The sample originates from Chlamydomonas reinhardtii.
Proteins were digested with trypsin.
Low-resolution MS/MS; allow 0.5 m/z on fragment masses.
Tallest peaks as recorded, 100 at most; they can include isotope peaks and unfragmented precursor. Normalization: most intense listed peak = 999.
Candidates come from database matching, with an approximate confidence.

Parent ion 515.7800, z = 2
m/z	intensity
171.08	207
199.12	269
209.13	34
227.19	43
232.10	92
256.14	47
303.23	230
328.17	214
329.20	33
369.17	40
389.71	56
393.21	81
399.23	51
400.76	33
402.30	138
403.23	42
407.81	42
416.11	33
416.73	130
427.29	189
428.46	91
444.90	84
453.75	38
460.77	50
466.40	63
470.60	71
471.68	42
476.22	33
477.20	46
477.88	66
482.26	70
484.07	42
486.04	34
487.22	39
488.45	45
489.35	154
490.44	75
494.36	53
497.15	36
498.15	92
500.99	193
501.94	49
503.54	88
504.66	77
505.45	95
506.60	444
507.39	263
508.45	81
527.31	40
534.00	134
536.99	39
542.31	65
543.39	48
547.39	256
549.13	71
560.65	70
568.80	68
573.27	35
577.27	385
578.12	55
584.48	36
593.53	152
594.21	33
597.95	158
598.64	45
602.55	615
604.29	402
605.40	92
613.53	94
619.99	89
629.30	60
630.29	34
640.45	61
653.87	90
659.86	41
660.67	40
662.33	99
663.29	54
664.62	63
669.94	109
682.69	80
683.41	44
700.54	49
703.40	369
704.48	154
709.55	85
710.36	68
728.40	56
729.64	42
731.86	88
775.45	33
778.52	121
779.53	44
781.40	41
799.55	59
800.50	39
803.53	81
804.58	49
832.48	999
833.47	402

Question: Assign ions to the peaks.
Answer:
ion	m/z
b2	199.12
y2	232.10
y3	303.23
b3	328.17
y4	402.30
y4 iso1	403.23
y8^2	416.73
b4	427.29
y5	489.35
parent-18^2	506.60
b5	542.31
y6	604.29
y6 iso1	605.40
b6	629.30
y7	703.40
y7 iso1	704.48
b7	728.40
b8-18	781.40
b8	799.55
b8 iso1	800.50
y8	832.48
y8 iso1	833.47

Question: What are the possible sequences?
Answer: VVEVDSVAGR
ID confidence: very strong, 99%

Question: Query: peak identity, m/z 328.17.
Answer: What appears at m/z 328.17 is b3, namely the first 3 residues (VVE), charge 1+.

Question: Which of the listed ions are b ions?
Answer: b2, b3, b4, b5, b6, b7 and b8.

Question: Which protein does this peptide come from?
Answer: Transcription elongation factor SPT5 (CHLRE_01g031050v5, A8HQJ4), residues 285 to 294.